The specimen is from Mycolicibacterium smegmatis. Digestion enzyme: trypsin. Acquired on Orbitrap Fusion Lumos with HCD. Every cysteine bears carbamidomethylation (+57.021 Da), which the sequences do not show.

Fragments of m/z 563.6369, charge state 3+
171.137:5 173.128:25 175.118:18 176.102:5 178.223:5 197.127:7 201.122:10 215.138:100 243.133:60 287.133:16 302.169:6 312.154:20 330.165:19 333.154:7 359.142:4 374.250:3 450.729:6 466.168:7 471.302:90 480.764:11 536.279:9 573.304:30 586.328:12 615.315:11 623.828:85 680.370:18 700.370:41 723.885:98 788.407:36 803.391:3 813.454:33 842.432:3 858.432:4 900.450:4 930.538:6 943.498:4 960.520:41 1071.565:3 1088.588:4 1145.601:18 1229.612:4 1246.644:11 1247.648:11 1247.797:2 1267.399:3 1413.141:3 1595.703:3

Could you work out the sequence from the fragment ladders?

At charge 3+, a precursor m/z of 563.6369 gives a neutral mass of 1687.889 Da.

y series, read from the C-terminus, beginning at water plus a proton (19.018):
y1 175.118: +156.100 = R
y3 374.250: +199.132 = a gap, perhaps A + K
y4 471.302: +97.052 = P
y5 586.328: +115.026 = D
y6 700.370: +114.042 = N
y7 813.454: +113.084 = L/I
y8 960.520: +147.066 = F
y9 1088.588: +128.068 = Q
y10 1145.601: +57.013 = G
y11 1246.644: +101.043 = T
Mass difference, last y ion to MH+: 442.25 = a gap, left open

For the b series, read from the N-terminus and start from a proton (1.007):
b2 243.133: +242.126 = a gap, perhaps E + L/I, or K + N
b3 330.165: +87.032 = S

Between the cleavages of b 330.165 and y 1246.644, by the precursor mass: 113.09 = L/I

Putting the steps together: [242.126 Da]SLTGQFLNDP[199.132 Da]R. This is not a full sequence. L is written for L/I.

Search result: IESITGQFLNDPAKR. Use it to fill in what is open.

- IE: calculated 242.127, observed 242.126
- AK: calculated 199.132, observed 199.132
Peptide mass: 1687.889 Da (calculated).

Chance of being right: 0.99
Assignments: y1 175.12; y3 374.25; y4 471.30; y5 586.33; y6 700.37; y7 813.45; y8 960.52; y8(2+) 480.76; y9 1088.59; y10 1145.60; y10(2+) 573.30; y11 1246.64; y11(2+) 623.83; y12(2+) 680.37; y13(2+) 723.89; y14(2+) 788.41; b2 243.13; b3 330.17; y8-NH3 943.50; y9-NH3(2+) 536.28; y11-NH3 1229.61; y11-NH3(2+) 615.32; b3-H2O 312.15; b8-H2O 858.43; a2 215.14; a3 302.17; internal SI-CO 173.13; internal SI 201.12; internal TGQ 287.13; internal GQF 333.15; y11 iso1 1247.65